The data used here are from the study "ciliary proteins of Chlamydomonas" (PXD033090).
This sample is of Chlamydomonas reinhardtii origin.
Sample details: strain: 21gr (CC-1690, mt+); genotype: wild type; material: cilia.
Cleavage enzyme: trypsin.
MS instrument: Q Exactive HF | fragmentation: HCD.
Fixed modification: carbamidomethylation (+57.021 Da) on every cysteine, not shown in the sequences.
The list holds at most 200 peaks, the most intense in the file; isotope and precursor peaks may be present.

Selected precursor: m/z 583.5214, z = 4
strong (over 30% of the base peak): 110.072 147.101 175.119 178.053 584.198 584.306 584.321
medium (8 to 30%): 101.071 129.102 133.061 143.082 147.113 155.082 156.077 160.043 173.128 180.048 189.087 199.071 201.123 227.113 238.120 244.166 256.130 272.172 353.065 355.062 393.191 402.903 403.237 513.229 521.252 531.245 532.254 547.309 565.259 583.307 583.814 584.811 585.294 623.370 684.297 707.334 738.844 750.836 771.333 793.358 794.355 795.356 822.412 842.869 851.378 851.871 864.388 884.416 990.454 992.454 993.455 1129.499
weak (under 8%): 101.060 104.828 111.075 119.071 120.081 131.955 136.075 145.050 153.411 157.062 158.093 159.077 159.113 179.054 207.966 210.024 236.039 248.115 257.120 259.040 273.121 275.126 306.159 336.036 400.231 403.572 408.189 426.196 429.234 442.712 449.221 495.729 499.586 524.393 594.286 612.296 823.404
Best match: PGTSTSVNSSFHHQASGQQSMR
Conf.: 0.99
Alternatives: none found
Modifications: none; Formula: C94H147N33O35S; Theoretical neutral mass: 2330.0458 Da; Error: +4.6 ppm; Bonds covered: 14 of 21; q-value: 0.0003; Species: Chlamydomonas reinhardtii; Order taken from the database: P1-G2, S4-S6, N8-S9, F11-H12, S16-Q18
Peak identities: 101.071 imm(Q) | 110.072 imm(H) | 111.075 imm(H) isotope | 120.081 imm(F) | 155.082 b2 | 158.093 y1-NH3 | 175.119 y1 | 238.120 b3-H2O | 256.130 b3 | 273.121 internal-SGQ | 306.159 y2 | 393.191 y3 | 426.196 b5-H2O | 513.229 b6-H2O | 521.252 y4 | 531.245 b6 | 565.259 y10²⁺ | 612.296 b7-H2O | 707.334 y12²⁺ | 750.836 y13²⁺ | 793.358 y7 | 794.355 y7 isotope | 795.356 y7 2nd isotope | 842.869 y15-NH3²⁺ | 851.378 y15²⁺ | 864.388 y8 | 992.454 y9 | 993.455 y9 isotope | 1129.499 y10